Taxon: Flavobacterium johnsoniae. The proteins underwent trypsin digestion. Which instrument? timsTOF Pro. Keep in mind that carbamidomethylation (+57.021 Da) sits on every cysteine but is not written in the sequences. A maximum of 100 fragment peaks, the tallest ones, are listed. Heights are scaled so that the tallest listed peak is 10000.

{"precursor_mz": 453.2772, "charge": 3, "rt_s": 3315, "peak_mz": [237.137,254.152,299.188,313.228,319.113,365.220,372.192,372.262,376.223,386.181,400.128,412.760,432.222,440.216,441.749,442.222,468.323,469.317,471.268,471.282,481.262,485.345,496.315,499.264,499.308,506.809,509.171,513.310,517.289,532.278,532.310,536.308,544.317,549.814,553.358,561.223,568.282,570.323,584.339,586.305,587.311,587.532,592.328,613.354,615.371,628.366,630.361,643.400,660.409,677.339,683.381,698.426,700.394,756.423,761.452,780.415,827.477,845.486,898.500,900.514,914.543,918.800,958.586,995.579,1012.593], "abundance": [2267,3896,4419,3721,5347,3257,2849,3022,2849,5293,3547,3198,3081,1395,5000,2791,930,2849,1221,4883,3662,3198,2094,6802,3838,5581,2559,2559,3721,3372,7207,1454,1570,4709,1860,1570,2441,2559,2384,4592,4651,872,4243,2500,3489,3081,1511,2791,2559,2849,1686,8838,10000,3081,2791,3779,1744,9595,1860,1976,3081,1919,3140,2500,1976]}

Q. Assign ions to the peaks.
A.
m/z 299.188: y5^2
m/z 698.426: y6
m/z 845.486: y7
m/z 958.586: y8
m/z 615.371: y11^2
m/z 660.409: b6
m/z 761.452: b7
m/z 898.500: b8
m/z 549.814: b10^2
m/z 827.477: y7-H2O
m/z 471.282: y8-NH3^2
m/z 496.315: b5-NH3
m/z 386.181: internal FTH
m/z 499.264: internal IFTH

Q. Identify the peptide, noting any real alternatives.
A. KASIIFTHISLK
Confidence in the match: 0.99
Could also be: none found

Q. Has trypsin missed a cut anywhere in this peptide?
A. Count: 1. Location: after K1.

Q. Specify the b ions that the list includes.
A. b6, b7, b8 and b10.

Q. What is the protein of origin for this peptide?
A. TonB-dependent receptor (BKM63_01960, A0A1J7CWM2), residues 67 to 78; number of other genes with the same peptide: 1.